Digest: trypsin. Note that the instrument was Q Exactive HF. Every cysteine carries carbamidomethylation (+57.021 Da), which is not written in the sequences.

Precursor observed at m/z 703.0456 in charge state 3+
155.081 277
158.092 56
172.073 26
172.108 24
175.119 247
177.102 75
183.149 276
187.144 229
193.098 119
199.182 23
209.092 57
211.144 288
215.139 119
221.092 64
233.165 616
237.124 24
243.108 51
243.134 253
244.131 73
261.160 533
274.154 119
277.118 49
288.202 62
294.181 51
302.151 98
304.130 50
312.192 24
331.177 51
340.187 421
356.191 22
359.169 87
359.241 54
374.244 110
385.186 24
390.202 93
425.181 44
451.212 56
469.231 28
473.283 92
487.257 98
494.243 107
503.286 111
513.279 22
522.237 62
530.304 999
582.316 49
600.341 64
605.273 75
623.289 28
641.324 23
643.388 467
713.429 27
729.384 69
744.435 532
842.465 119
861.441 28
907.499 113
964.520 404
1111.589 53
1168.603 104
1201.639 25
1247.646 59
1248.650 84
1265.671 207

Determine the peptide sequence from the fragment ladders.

Since the precursor at m/z 703.0456 has charge 3+, its neutral mass is 2106.115 Da.

The y series goes from the C-terminus, and its starting value is water plus a proton (19.018):
y1 175.119: +156.101 = R
y2 288.202: +113.083 = L/I
y3 359.241: +71.039 = A
y4 473.283: +114.042 = N
y5 530.304: +57.021 = G
y6 643.388: +113.084 = L/I
y7 744.435: +101.047 = T
y8 907.499: +163.064 = Y
y9 964.520: +57.021 = G
y10 1111.589: +147.069 = F
y11 1168.603: +57.014 = G
y12 1265.671: +97.068 = P
Remainder from the last y ion to MH+: 841.45 = unidentified residues

b series, N-terminal residue first, counted from a proton (1.007):
b2 261.160: +260.153 = possibly F + L/I
b3 374.244: +113.084 = L/I
b4 503.286: +129.042 = E
b5 600.341: +97.055 = P
b6 713.429: +113.088 = L/I
b7 842.465: +129.036 = E

The steps fix (260.153 Da)LEPLEPGFGYTLGNALR, where a mass stands for residues that they leave open. L stands for leucine or isoleucine, which have the same mass.

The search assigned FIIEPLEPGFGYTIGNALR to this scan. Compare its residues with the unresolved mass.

260.153 = FI (calculated 260.152)
The peptide's calculated mass is 2106.115 Da.

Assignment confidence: almost certain, 99%
Fragment ions: 175.119 y1, 288.202 y2, 359.241 y3, 473.283 y4, 530.304 y5, 643.388 y6, 744.435 y7, 907.499 y8, 964.520 y9, 1111.589 y10, 1168.603 y11, 1265.671 y12, 261.160 b2, 374.244 b3, 503.286 b4, 600.341 b5, 713.429 b6, 842.465 b7, 158.092 y1-NH3, 513.279 y5-NH3, 1247.646 y12-H2O, 233.165 a2, 155.081 int(PG), 172.073 int(GN), 183.149 int(PL-CO), 187.144 int(TI-CO), 193.098 int(GY-CO), 211.144 int(PL), 215.139 int(TI), 221.092 int(GY), 243.108 int(GNA), 243.134 int(IE), 302.151 int(PGF), 340.187 int(IEP), 356.191 int(IGNA), 359.169 int(PGFG), 425.181 int(GFGY), 469.231 int(EPLE), 522.237 int(PGFGY), 641.324 int(PLEPGF), 1248.650 y12-H2O 13C